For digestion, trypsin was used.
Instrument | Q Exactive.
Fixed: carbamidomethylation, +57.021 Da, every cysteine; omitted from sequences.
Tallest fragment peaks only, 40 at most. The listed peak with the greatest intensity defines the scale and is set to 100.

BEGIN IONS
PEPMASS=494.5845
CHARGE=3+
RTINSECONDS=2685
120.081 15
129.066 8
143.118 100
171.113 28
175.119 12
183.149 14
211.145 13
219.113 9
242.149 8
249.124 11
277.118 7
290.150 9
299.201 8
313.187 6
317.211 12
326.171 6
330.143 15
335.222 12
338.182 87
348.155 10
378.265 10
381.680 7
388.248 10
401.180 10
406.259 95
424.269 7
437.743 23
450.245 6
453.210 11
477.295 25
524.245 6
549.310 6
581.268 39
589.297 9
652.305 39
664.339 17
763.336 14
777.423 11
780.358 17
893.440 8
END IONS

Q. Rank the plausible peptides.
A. GIEFAALQAGADYR
ID confidence: 99%

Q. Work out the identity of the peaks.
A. immonium F (120.081) | internal AG (129.066) | a2 (143.118) | b2 (171.113) | y1 (175.119) | internal FA (219.113) | internal LQ (242.149) | internal EF-CO (249.124) | internal EF (277.118) | internal FAA (290.150) | internal ALQ (313.187) | internal EFA-H2O (330.143) | y2 (338.182) | internal EFA (348.155) | y7-H2O++ (381.680) | y3 (453.210) | y4 (524.245) | y5 (581.268) | b6 (589.297) | y6 (652.305) | y7-NH3 (763.336) | y7 (780.358) | y8 (893.440)

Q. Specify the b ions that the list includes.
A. b2 and b6.

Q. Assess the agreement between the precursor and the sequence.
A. Calculated m/z 494.5843 implies an error of +0.4 ppm.

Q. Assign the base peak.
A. m/z: 143.118 | Ion: a2 | Description: the first 2 residues (GI), charge 1+, minus CO